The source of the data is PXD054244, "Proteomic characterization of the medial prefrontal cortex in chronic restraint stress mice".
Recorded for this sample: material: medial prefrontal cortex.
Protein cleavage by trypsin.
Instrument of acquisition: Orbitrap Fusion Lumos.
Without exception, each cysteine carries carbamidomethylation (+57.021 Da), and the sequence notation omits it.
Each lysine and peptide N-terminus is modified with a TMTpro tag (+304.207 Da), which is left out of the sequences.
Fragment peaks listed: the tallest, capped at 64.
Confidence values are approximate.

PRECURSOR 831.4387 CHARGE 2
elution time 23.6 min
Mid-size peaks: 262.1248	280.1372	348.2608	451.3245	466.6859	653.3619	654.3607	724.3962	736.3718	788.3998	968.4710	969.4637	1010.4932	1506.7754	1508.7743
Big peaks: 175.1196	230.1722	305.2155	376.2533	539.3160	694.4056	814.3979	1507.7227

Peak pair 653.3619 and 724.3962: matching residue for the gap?
The residue matching the gap of 71.0343 is alanine (A), residue mass 71.0371.

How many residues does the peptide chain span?
9 residues in total.

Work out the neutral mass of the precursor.
Evaluating 2 × (m/z − 1.00728) gives 1660.863 Da.

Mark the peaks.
{"whole tag": 305.2155, "a_1": 348.2608, "b_1": 376.2533, "y_1": 451.3245, "b_2": 539.3160, "b_3": 653.3619, "y_3": 694.4056, "b_4": 724.3962, "b_6": 968.4710}

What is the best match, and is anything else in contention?
AYNAEDNEK
ID confidence: 99%
Lower-ranked matches: none

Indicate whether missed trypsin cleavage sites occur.
There are none.

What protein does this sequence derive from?
CXXC motif containing zinc binding protein (Czib, Q8BHG2), residues 85 to 93.